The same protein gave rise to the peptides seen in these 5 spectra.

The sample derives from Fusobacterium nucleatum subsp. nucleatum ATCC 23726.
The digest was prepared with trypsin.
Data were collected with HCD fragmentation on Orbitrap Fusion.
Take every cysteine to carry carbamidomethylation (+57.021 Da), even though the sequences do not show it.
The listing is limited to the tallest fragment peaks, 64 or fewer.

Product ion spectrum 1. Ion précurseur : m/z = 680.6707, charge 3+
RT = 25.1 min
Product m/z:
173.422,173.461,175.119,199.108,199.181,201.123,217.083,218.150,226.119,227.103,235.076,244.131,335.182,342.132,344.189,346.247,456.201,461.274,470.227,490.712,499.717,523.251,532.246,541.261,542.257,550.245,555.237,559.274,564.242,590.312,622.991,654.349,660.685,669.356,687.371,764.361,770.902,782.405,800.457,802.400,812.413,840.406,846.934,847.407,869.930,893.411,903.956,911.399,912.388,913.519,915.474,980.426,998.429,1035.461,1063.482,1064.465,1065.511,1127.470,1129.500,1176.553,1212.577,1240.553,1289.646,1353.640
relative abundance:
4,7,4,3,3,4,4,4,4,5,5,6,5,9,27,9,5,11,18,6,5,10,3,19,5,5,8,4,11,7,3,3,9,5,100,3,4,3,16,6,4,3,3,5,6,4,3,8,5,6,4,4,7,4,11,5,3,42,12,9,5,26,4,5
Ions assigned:
- 199.108: int PE-CO
- 201.123: y2-NH3
- 217.083: int ES
- 218.150: y2
- 227.103: int PE
- 235.076: b2
- 244.131: int DK
- 335.182: y6-H2O^2
- 342.132: int PED
- 344.189: y6^2
- 346.247: y3
- 456.201: b7^2
- 461.274: y4
- 470.227: int PEDK
- 490.712: b8-H2O^2
- 499.717: b8^2
- 541.261: int PEDKA
- 555.237: b9-H2O^2
- 564.242: b9^2
- 590.312: y5
- 669.356: y6-H2O
- 687.371: y6
- 800.457: y7
- 846.934: y14^2
- 911.399: b7
- 980.426: b8-H2O
- 998.429: b8
- 1127.470: b9
- 1176.553: b10-CH4SO
- 1240.553: b10
- 1289.646: b11-CH4SO
- 1353.640: b11
Sequence: M(+15.99)SIDRYESELLPEDKAK
Probability correct: 0.99
Also possible: -

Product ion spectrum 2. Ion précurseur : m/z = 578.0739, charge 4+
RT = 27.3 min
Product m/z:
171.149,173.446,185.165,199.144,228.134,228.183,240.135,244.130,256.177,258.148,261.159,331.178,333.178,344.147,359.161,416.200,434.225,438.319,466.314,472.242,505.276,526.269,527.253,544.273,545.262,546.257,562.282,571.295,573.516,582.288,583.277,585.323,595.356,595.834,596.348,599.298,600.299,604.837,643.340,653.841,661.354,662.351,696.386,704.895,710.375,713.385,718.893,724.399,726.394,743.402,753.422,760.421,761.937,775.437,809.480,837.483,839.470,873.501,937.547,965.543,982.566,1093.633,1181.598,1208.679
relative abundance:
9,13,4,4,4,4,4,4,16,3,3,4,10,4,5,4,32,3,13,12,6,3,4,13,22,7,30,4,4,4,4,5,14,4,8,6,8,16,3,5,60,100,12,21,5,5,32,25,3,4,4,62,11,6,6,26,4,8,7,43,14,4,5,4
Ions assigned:
- 171.149: int VV-CO
- 199.144: int VV
- 228.134: int VQ
- 228.183: a2
- 244.130: int KD
- 256.177: b2
- 258.148: y2-H2O
- 331.178: y6^2
- 333.178: y3
- 344.147: int DDI
- 434.225: y4
- 438.319: a4
- 466.314: b4
- 472.242: int KDDI
- 544.273: y5-H2O
- 545.262: y5-NH3
- 562.282: y5
- 595.356: b5
- 595.834: b10-H2O^2
- 604.837: b10^2
- 643.340: y6-H2O
- 653.841: b11-NH3^2
- 661.354: y6
- 662.351: b11^2
- 710.375: b12-NH3^2
- 718.893: b12^2
- 724.399: b6
- 743.402: y7-NH3
- 760.421: y7
- 775.437: b13^2
- 837.483: b7
- 873.501: y8
- 937.547: a8
- 965.543: b8
- 1093.633: b9
- 1208.679: b10
Sequence: RVPIEEIQKDDIIVVQTGEK
Probability correct: 0.99
Also possible: -

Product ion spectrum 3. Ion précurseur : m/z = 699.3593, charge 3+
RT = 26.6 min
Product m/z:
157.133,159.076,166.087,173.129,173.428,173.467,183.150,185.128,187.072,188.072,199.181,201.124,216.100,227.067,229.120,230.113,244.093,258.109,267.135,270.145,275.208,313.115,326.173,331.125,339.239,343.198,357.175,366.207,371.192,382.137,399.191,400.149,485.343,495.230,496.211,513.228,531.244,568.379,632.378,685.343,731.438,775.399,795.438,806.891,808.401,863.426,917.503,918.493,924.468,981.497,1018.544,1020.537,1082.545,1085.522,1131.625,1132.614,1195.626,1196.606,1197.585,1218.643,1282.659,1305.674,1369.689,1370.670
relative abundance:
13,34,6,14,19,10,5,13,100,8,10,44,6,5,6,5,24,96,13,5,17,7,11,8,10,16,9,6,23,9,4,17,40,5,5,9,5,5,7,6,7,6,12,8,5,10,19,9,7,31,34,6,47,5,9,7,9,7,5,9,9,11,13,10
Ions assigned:
- 157.133: int AL-CO
- 159.076: a2
- 173.129: int SI-CO
- 185.128: int AL
- 187.072: b2
- 188.072: b2 13C
- 201.124: int SI
- 230.113: a3
- 258.109: b3
- 275.208: y2
- 339.239: int PIK
- 357.175: int IDQ
- 371.192: b4
- 485.343: y4
- 568.379: y5-CH4SO
- 632.378: y5
- 685.343: y12^2
- 731.438: y6-CH4SO
- 795.438: y6
- 806.891: y14^2
- 863.426: y15^2
- 917.503: y8-CH4SO
- 924.468: y7
- 981.497: y8
- 1018.544: y9-CH4SO
- 1082.545: y9
- 1131.625: y10-CH4SO
- 1195.626: y10
- 1282.659: y11
- 1369.689: y12
Sequence: GEALIDQSSITGEYM(+15.99)PIKK
Probability correct: 0.99
Also possible: -

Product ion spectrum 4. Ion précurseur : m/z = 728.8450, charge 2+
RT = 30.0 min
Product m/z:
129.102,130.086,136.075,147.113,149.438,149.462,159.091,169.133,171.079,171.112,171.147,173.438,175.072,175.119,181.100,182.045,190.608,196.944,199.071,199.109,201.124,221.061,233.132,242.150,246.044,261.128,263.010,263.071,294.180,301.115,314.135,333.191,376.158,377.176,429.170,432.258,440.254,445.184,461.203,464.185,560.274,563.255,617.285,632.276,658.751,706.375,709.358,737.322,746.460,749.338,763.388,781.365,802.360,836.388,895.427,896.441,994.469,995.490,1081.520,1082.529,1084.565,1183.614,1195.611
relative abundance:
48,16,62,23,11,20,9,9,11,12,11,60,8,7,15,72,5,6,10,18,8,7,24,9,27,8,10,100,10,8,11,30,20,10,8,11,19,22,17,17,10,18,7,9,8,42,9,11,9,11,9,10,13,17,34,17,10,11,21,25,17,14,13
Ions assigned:
- 129.102: y1-H2O
- 130.086: y1-NH3
- 136.075: imm Y
- 147.113: y1
- 159.091: imm W
- 199.071: b2-CH4SO
- 263.071: b2
- 301.115: int GEN
- 333.191: y2
- 376.158: b3
- 432.258: y3
- 709.358: y5
- 895.427: y7
- 1081.520: y9
- 1082.529: y9 13C
Sequence: DM(+15.99)LSVGENYVWK
Probability correct: 0.99
Also possible: -

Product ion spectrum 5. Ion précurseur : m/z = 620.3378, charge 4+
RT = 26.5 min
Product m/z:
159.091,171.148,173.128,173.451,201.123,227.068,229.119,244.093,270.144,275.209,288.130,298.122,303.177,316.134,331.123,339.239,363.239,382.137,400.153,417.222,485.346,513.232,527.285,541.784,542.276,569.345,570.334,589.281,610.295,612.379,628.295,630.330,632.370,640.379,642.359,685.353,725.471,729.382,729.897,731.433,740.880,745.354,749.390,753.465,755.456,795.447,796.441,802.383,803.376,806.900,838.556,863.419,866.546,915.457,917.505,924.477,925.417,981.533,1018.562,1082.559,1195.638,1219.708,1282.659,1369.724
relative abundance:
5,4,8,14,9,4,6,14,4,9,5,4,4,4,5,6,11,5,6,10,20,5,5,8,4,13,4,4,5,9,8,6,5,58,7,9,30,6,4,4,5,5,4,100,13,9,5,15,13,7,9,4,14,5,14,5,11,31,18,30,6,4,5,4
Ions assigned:
- 173.128: int SI-CO
- 201.123: int SI
- 229.119: int ID
- 244.093: int DQ
- 275.209: y2
- 339.239: int PIK
- 485.346: y4
- 541.784: y9^2
- 569.345: b5
- 632.370: y5
- 640.379: b6
- 642.359: b12^2
- 685.353: y12^2
- 725.471: a7
- 740.880: y13-NH3^2
- 749.390: y13^2
- 753.465: b7
- 795.447: y6
- 806.900: y14^2
- 838.556: a8
- 866.546: b8
- 915.457: b17-NH3^2
- 924.477: y7
- 1018.562: y9-CH4SO
- 1082.559: y9
- 1195.638: y10
- 1282.659: y11
- 1369.724: y12
Sequence: IIRGEALIDQSSITGEYM(+15.99)PIKK
Probability correct: 0.99
Also possible: -

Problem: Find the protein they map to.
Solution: Heavy metal translocating P-type ATPase (HMPREF0397_1123, D5RD38).

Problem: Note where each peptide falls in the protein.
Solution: DMLSVGENYVWK (223-234), RVPIEEIQKDDIIVVQTGEK (243-262), IIRGEALIDQSSITGEYMPIKK (269-290), GEALIDQSSITGEYMPIKK (272-290), MSIDRYESELLPEDKAK (593-609).

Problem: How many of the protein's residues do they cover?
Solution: 71 of 735 amino acid residues (10%).